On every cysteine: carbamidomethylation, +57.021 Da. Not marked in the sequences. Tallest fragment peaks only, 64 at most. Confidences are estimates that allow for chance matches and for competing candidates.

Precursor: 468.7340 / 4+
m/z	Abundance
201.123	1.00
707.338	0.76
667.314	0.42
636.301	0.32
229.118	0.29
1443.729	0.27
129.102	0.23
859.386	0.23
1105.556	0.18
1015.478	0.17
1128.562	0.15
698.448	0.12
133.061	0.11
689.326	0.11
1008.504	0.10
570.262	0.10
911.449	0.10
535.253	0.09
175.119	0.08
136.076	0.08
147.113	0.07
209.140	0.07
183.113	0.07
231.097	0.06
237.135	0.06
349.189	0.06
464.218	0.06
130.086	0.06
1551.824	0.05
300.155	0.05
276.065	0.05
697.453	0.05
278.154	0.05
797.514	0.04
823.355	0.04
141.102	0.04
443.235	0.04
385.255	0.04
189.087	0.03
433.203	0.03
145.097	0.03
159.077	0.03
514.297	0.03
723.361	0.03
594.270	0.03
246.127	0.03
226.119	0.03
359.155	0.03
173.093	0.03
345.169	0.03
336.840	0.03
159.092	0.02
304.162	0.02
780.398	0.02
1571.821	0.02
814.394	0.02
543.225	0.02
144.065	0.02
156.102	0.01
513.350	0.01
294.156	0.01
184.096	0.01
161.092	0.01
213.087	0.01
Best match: FDKLQTETEIPHEER, 0.90
Molecular formula: C81H126N22O29
Precursor mass error: +0.4 ppm
Share of listed intensity explained: 11%
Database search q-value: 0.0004
Residues the ladder does not order: F1-E9
Peak annotations:
- 175.119: y(1)
- 304.162: y(2)
- 433.203: y(3)
- 570.262: y(4)
- 667.314: y(5)
- 780.398: y(6)

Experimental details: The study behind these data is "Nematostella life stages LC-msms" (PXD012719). The specimen is from Nematostella vectensis. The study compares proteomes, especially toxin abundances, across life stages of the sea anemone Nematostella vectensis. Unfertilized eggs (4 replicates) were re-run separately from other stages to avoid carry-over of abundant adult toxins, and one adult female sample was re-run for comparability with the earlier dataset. Proteolysis was carried out with trypsin. What were the spectra measured on? Q Exactive. Fragment m/z values are singly charged equivalents where a charge could be assigned, and as recorded otherwise.